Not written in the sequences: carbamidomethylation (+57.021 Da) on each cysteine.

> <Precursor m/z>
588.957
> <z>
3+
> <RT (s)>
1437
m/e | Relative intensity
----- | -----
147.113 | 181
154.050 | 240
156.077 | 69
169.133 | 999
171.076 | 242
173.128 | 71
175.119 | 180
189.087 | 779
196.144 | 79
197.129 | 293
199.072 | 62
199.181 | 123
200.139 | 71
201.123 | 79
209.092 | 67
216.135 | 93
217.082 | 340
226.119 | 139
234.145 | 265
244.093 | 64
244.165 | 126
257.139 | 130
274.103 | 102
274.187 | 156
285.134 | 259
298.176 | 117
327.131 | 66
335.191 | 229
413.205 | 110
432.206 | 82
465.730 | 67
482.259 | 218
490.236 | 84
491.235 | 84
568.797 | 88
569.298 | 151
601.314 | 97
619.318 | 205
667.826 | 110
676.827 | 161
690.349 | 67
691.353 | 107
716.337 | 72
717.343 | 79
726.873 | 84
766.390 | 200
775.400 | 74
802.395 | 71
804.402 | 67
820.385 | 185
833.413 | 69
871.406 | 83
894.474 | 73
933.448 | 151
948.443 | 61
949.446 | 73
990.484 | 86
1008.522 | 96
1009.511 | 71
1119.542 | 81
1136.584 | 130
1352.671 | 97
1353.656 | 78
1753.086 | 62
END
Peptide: SEPVTDGANKFHFTSK
ID confidence: 0.99
Lower-ranked matches: none close
Mods: none
Elemental formula: C78H117N21O26
Calculated mass: 1763.8479 Da
Bond coverage: 11 of 15
Measured neutral mass: 1763.849 Da
Residues the ladder does not order: S1-E2, P3-V4, T5-D6, G7-A8
Fragment matches:
| m/z | ion |
|---|---|
| 189.09 | a2 |
| 217.08 | b2 |
| 234.15 | y2 |
| 335.19 | y3 |
| 482.26 | y4 |
| 619.32 | y5 |
| 766.39 | y6 |
| 147.11 | y1 |
| 676.83 | y12²⁺ |
| 1136.58 | y10 |
| 298.18 | PVT internal |
| 667.83 | y12-H2O²⁺ |
| 413.21 | b4 |
| 274.10 | TDG internal |
| 601.31 | y5-H2O |
| 1352.67 | y12 |
| 1008.52 | y8 |
| 216.14 | y2-H2O |
| 568.80 | y10²⁺ |
| 491.24 | b10-H2O²⁺ |
| 432.21 | FHF internal |
| 1119.54 | y10-NH3 |
| 894.47 | y7 |
| 244.09 | DGA internal |
| 199.07 | b2-H2O |

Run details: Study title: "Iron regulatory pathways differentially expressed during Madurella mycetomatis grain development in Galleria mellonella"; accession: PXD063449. Sample: Madurella mycetomatis. Experimental condition: strain: MM55; material: mycelia; treatment: iron limitation; time: 7 days; medium: iron-deplete yeast nitrogen base with glucose and glutamine, pH 6.5; extract: SDS lysate, FASP tryptic digest. Peptides were generated by digestion with trypsin. Instrument: Q Exactive (fragmentation by HCD).